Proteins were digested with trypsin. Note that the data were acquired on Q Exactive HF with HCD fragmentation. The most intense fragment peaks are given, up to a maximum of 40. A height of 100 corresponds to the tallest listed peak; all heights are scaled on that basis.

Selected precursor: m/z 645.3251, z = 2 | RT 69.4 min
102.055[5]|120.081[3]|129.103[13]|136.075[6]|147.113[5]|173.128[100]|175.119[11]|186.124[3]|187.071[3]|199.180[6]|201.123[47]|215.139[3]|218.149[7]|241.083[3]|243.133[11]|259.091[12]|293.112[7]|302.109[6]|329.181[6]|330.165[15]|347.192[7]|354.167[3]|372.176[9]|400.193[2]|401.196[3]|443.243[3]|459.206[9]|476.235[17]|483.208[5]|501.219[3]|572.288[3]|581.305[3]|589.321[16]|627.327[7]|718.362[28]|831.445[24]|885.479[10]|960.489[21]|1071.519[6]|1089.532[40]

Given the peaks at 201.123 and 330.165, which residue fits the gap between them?
The gap amounts to 129.042; the matching residue is glutamate (E) at residue mass 129.043.

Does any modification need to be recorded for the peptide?
Negative.

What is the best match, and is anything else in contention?
SLEELEIEEAK (high, 99%)

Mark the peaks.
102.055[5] immonium E|120.081[3] n/a|129.103[13] y1-H2O|136.075[6] n/a|147.113[5] y1|173.128[100] a2|175.119[11] n/a|186.124[3] n/a|187.071[3] n/a|199.180[6] n/a|201.123[47] b2|215.139[3] int. LE-CO|218.149[7] y2|241.083[3] int. EE-H2O|243.133[11] int. LE|259.091[12] int. EE|293.112[7] n/a|302.109[6] n/a|329.181[6] y3-H2O|330.165[15] b3|347.192[7] y3|354.167[3] int. LEE-H2O|372.176[9] int. LEE|400.193[2] n/a|401.196[3] n/a|443.243[3] n/a|459.206[9] b4|476.235[17] y4|483.208[5] n/a|501.219[3] int. EELE|572.288[3] b5|581.305[3] n/a|589.321[16] y5|627.327[7] n/a|718.362[28] y6|831.445[24] y7|885.479[10] n/a|960.489[21] y8|1071.519[6] y9-H2O|1089.532[40] y9

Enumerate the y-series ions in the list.
y1, y2, y3, y4, y5, y6, y7, y8 and y9.

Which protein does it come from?
Fe-S cluster assembly protein SufD (BSQ49_06980, A0A3Q8C9M6, Liquorilactobacillus hordei), residues 68 to 78.

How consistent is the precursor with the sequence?
Calculation gives m/z 645.3272, hence an error of -3.2 ppm.

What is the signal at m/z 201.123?
The ion at m/z 201.123 is b2, corresponding to the first 2 residues (SL), charge 1+.